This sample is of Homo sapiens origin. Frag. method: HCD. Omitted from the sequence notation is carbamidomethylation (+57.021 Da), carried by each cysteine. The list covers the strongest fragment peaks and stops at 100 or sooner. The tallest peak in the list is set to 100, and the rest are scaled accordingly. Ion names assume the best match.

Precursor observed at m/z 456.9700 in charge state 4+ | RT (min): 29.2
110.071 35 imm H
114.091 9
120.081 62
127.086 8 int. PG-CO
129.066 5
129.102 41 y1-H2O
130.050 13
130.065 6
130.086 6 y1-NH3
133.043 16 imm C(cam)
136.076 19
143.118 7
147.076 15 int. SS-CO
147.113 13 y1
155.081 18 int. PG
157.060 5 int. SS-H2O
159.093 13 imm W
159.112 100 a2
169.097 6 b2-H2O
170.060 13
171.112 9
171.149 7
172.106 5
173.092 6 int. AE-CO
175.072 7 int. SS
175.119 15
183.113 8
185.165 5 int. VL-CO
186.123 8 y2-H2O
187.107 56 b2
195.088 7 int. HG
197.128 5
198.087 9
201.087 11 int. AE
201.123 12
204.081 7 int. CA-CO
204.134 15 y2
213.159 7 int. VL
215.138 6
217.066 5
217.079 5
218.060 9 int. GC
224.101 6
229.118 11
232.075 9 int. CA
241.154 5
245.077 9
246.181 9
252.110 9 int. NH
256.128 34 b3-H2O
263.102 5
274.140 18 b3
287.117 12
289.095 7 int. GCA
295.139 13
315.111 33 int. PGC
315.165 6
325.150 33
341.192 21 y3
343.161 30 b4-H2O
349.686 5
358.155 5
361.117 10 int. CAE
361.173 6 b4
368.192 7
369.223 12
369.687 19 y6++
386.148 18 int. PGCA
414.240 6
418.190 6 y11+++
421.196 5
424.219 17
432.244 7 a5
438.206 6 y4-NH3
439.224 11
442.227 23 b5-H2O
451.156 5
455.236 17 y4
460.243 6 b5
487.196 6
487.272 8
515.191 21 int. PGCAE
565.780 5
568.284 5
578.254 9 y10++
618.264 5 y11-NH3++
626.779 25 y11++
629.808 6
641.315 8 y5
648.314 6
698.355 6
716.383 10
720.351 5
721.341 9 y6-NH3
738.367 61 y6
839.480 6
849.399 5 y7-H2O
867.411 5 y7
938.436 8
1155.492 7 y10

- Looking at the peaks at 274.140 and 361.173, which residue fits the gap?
  That is a gap of 87.033, so it matches serine (S) (residue mass 87.032).

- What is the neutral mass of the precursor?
  From (m/z − 1.00728) × 4 we get 1823.851 Da.

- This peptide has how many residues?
  It has 17 residues.

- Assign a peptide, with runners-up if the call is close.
  * SVSSVLPGCAEPWNHGK [very likely]

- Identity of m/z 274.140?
  Assignment for m/z 274.140: b3, i.e. the first 3 residues (SVS), charge 1+.